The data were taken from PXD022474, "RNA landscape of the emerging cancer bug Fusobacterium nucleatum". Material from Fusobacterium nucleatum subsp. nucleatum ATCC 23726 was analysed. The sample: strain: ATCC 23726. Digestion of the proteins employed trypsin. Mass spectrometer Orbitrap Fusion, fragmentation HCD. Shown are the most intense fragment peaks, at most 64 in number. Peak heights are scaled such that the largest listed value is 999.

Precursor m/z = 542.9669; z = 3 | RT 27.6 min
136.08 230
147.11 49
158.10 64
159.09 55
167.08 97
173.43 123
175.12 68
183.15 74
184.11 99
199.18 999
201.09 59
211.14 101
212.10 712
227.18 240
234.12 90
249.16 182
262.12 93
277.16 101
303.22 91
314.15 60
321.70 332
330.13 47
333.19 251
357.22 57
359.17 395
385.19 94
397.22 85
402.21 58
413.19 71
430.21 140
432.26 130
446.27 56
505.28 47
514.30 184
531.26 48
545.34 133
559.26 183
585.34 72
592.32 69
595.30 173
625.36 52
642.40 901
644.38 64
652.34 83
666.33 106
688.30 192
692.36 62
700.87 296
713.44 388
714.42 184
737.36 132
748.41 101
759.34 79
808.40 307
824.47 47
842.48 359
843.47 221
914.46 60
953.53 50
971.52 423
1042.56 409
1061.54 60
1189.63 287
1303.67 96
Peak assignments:
y1	147.11
y2	303.22
y3	432.26
y4	545.34
y5	642.40
y5^2	321.70
y6	713.44
y6^2	357.22
y7	842.48
y8	971.52
y9	1042.56
y10	1189.63
y11	1303.67
y11^2	652.34
y12^2	700.87
y13^3	505.28
b2	227.18
b5	585.34
b8	914.46
y5-NH3	625.36
y7-H2O	824.47
a2	199.18
internal IP-CO	183.15
internal PN-CO	184.11
internal AE	201.09
internal IP	211.14
internal PN	212.10
internal NF-CO	234.12
internal NF	262.12
internal AEE	330.13
internal PNF	359.17
internal PNFA	430.21
internal PNFAE	559.26
internal PNFAEE	688.30
Candidate: IIPNFAEEAPIERK
Posterior probability: 99%
Monoisotopic mass: 1625.8777 Da
Mass error: +0.7 ppm
Backbone bonds with an ion: 13 of 13
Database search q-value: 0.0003
Protein: FAD dependent oxidoreductase (fixC, D5REM2)
Protein's organism: Fusobacterium nucleatum